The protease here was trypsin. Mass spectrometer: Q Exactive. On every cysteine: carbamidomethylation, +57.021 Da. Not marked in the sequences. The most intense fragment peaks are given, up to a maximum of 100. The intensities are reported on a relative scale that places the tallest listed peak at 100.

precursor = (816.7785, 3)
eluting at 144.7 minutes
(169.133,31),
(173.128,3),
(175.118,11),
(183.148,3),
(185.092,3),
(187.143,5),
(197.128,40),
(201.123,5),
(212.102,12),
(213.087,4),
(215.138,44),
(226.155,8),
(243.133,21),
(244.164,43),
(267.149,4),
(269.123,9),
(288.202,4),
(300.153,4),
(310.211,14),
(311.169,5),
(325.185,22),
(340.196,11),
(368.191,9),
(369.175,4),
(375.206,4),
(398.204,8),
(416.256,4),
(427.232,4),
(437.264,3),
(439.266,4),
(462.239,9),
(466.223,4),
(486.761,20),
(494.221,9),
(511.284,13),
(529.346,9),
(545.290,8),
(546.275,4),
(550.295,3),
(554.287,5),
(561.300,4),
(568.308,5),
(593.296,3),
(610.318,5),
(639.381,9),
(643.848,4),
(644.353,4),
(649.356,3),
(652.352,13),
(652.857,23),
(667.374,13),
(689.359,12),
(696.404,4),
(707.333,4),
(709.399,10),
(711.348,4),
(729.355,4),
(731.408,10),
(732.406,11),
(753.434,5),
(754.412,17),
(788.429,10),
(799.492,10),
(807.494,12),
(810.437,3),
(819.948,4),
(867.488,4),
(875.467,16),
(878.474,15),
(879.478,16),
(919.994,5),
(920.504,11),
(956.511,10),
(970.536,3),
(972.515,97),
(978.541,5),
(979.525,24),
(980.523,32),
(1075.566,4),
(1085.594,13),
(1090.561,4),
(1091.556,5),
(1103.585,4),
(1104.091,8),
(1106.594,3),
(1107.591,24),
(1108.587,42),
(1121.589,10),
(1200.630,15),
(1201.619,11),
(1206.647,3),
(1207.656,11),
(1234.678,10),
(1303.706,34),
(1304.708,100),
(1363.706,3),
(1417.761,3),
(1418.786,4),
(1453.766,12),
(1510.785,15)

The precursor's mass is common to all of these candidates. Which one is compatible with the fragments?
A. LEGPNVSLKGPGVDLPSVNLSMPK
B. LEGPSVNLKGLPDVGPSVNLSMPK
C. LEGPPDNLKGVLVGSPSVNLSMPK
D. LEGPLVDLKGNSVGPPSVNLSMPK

(A)
b and y ions matched: 20 for A, 15 for B, 12 for C and 12 for D.

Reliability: 99%
Assignments:
212.102: int. GPG
215.138: a2
226.155: y2-H2O
243.133: b2
244.164: y2
269.123: int. GPN
300.153: b3
311.169: int. PNV
340.196: int. KGPG
368.191: int. GPNV
369.175: int. PGVD
375.206: y3
398.204: int. PNVS
462.239: y4
486.761: y9(2+)
494.221: b5-NH3
511.284: int. PNVSL
593.296: b6-NH3
610.318: b6
639.381: int. PNVSLK
689.359: y6
788.429: y7
810.437: b8
819.948: y16(2+)
867.488: y17-H2O(2+)
875.467: y8
919.994: y18(2+)
920.504: b9-H2O
972.515: y9
1075.566: b11-NH3
1085.594: y10
1103.585: y22(2+)
1104.091: y22(2+) isotope
1200.630: y11
1363.706: b14
1453.766: y14
1510.785: y15